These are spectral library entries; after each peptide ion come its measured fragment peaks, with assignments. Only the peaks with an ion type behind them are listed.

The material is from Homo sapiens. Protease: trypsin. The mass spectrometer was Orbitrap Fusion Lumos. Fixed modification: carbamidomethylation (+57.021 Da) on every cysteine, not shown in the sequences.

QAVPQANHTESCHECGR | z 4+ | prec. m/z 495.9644
mz 172.11 abund 8 "a(2)", mz 175.12 abund 8 "y(1)", mz 182.09 abund 22 "b(2)-H2O",
mz 183.08 abund 7 "b(2)-NH3", mz 198.12 abund 8 "internal-PQ-CO", mz 200.10 abund 13 "b(2)",
mz 226.12 abund 25 "internal-PQ", mz 281.16 abund 28 "b(3)-H2O", mz 299.17 abund 8 "b(3)",
mz 329.64 abund 17 "y(5)(2+)", mz 392.17 abund 34 "y(3)", mz 411.20 abund 9 "internal-PQAN",
mz 421.42 abund 32 "y(14)(4+)", mz 421.67 abund 11 "y(14)(4+) iso1", mz 424.83 abund 10 "y(10)(3+)",
mz 453.17 abund 14 "y(7)(2+)", mz 486.53 abund 10 "y(12)(3+)", mz 491.46 abund 66 "p-H2O(4+)",
mz 491.71 abund 40 "p-NH3(4+)", mz 506.27 abund 10 "b(5)-H2O", mz 521.21 abund 45 "y(4)",
mz 561.56 abund 100 "y(14)(3+)", mz 568.22 abund 31 "y(9)(2+)", mz 636.75 abund 13 "y(10)(2+)",
mz 658.27 abund 20 "y(5)", mz 693.77 abund 10 "y(11)(2+)", mz 694.27 abund 10 "y(11)(2+) iso1",
mz 720.28 abund 8 "y(12)-H2O(2+)", mz 720.77 abund 17 "y(12)-NH3(2+)", mz 729.28 abund 29 "y(12)(2+)",
mz 784.79 abund 15 "y(13)-NH3(2+)", mz 793.32 abund 14 "y(13)(2+)", mz 905.33 abund 16 "y(7)",
mz 1034.39 abund 18 "y(8)", mz 1135.42 abund 13 "y(9)"
Confidence in the match: 99%

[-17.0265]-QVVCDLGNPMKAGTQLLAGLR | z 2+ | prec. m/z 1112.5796
mz 175.12 abund 15 "y(1)", mz 276.06 abund 37 "internal-CD", mz 310.18 abund 15 "b(3)",
mz 345.22 abund 12 "y(3)", mz 375.13 abund 23 "internal-VCD", mz 389.15 abund 9 "internal-CDL",
mz 416.26 abund 10 "y(4)", mz 470.21 abund 9 "b(4)", mz 529.34 abund 12 "y(5)",
mz 585.23 abund 43 "b(5)", mz 678.40 abund 12 "y(13)(2+)", mz 678.89 abund 13 "y(13)(2+) iso1",
mz 698.32 abund 16 "b(6)", mz 820.47 abund 32 "y(16)(2+)", mz 928.55 abund 49 "y(9)",
mz 999.59 abund 68 "y(10)", mz 1080.45 abund 11 "b(10)-NH3", mz 1127.70 abund 29 "y(11)",
mz 1258.73 abund 13 "y(12)", mz 1355.78 abund 100 "y(13)", mz 1469.82 abund 19 "y(14)",
mz 1526.83 abund 26 "y(15)"
Confidence in the match: 99%

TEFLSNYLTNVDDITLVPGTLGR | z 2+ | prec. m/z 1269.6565
mz 231.10 abund 7 "b(2)", mz 232.14 abund 4 "y(2)", mz 345.22 abund 4 "y(3)",
mz 378.17 abund 9 "b(3)", mz 600.35 abund 100 "y(6)", mz 699.41 abund 18 "y(7)",
mz 913.54 abund 12 "y(9)", mz 951.45 abund 4 "b(8)-NH3", mz 1026.62 abund 10 "y(10)",
mz 1256.68 abund 15 "y(12)", mz 1469.80 abund 11 "y(14)", mz 1570.83 abund 15 "y(15)",
mz 1683.91 abund 6 "y(16)"
Confidence in the match: 99%

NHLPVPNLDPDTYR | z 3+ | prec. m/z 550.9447
mz 136.08 abund 24 "immonium Y", mz 175.12 abund 12 "y(1)", mz 252.11 abund 25 "b(2)",
mz 325.19 abund 10 "internal-PNL", mz 326.16 abund 20 "y(5)(2+)", mz 365.19 abund 51 "b(3)",
mz 439.23 abund 21 "y(3)", mz 440.21 abund 27 "y(7)(2+)", mz 533.31 abund 8 "a(5)",
mz 554.26 abund 14 "y(4)", mz 561.31 abund 41 "b(5)", mz 651.31 abund 100 "y(5)",
mz 766.34 abund 16 "y(6)", mz 772.41 abund 18 "b(7)", mz 879.42 abund 7 "y(7)",
mz 993.46 abund 8 "y(8)"
Confidence in the match: 99%

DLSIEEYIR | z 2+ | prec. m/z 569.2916
mz 136.08 abund 14 "immonium Y", mz 175.12 abund 9 "y(1)", mz 201.12 abund 100 "a(2)",
mz 229.12 abund 25 "b(2)", mz 298.14 abund 15 "b(3)-H2O", mz 316.15 abund 13 "b(3)",
mz 411.22 abund 4 "b(4)-H2O", mz 451.27 abund 10 "y(3)", mz 580.31 abund 16 "y(4)",
mz 709.35 abund 59 "y(5)", mz 822.43 abund 27 "y(6)", mz 909.47 abund 87 "y(7)"
Confidence in the match: 99%

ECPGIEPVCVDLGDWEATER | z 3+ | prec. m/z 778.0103
mz 159.09 abund 9 "immonium W", mz 169.13 abund 8 "internal-PV-CO", mz 175.12 abund 22 "y(1)",
mz 197.13 abund 11 "internal-PV", mz 229.12 abund 8 "internal-DL", mz 232.11 abund 12 "internal-VC-CO",
mz 260.11 abund 10 "internal-VC", mz 268.17 abund 9 "internal-PGI", mz 290.08 abund 17 "b(2)",
mz 357.16 abund 10 "internal-PVC", mz 375.13 abund 24 "internal-CVD", mz 397.21 abund 50 "internal-PGIE",
mz 405.21 abund 9 "y(3)", mz 476.25 abund 29 "y(4)", mz 557.24 abund 17 "b(5)",
mz 571.25 abund 28 "internal-PVCVD", mz 605.29 abund 23 "y(5)", mz 686.28 abund 36 "b(6)",
mz 791.37 abund 39 "y(6)", mz 882.39 abund 20 "b(8)", mz 906.40 abund 23 "y(7)",
mz 963.42 abund 100 "y(8)", mz 1076.48 abund 25 "y(9)", mz 1191.52 abund 55 "y(10)",
mz 1256.53 abund 10 "b(11)", mz 1290.58 abund 17 "y(11)"
Confidence in the match: 99%